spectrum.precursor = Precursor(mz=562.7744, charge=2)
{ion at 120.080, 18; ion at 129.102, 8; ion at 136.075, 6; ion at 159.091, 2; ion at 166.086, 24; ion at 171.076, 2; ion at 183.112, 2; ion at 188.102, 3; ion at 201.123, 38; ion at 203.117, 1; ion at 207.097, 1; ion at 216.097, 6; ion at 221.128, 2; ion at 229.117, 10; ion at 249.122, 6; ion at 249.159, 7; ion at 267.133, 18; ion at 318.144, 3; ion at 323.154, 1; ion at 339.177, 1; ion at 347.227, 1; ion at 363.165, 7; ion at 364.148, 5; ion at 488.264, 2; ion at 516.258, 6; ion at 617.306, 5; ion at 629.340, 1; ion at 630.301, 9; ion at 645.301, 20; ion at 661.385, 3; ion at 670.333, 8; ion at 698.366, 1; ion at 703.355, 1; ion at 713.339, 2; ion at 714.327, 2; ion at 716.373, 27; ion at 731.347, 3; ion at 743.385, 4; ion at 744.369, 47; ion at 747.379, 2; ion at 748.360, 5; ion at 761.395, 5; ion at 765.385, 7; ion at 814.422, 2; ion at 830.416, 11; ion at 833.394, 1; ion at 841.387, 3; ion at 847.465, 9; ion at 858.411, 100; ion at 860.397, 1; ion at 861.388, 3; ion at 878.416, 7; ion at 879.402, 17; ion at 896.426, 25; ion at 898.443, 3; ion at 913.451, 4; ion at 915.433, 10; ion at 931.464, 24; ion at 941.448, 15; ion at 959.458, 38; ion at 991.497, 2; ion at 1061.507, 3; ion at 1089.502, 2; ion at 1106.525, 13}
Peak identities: 166.086 is y(1), 267.133 is y(2), 765.385 is y(6), 896.426 is y(7), 229.117 is b(2), 516.258 is b(4), 645.301 is b(5), 323.154 is b(5)++, 744.369 is b(6), 858.411 is b(7), 959.458 is b(8), 249.122 is y(2)-H2O, 363.165 is y(3)-H2O, 364.148 is y(3)-NH3, 747.379 is y(6)-H2O, 748.360 is y(6)-NH3, 878.416 is y(7)-H2O, 879.402 is y(7)-NH3, 991.497 is y(8)-H2O, 841.387 is b(7)-NH3, 941.448 is b(8)-H2O, 201.123 is a(2), 488.264 is a(4), 617.306 is a(5), 716.373 is a(6), 830.416 is a(7), 931.464 is a(8), 188.102 is int NT-CO, 216.097 is int NT, 120.080 is Imm-F
Putative peptide: DLMREVNTF (confidence 0.99)
Modifications: none
Formula: C48H77N13O16S
Calculated mass: 1123.5332 Da
Intensity explained: 80%
Cleavages seen: 7 of 8
Measured neutral mass: 1123.534 Da

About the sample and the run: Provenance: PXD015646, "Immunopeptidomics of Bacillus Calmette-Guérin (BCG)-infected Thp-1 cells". Recorded for this sample: organism: Homo sapiens infected with Mycobacterium bovis BCG; strain: THP-1; material: macrophage-like cells (PMA-differentiated); treatment: infection with BCG-GFP; extract: HLA class I-bound peptides (W6/32 immunoprecipitation); fraction: pooled even HPLC fractions. Undigested sample; no protease applied. MS used: Orbitrap Fusion Lumos.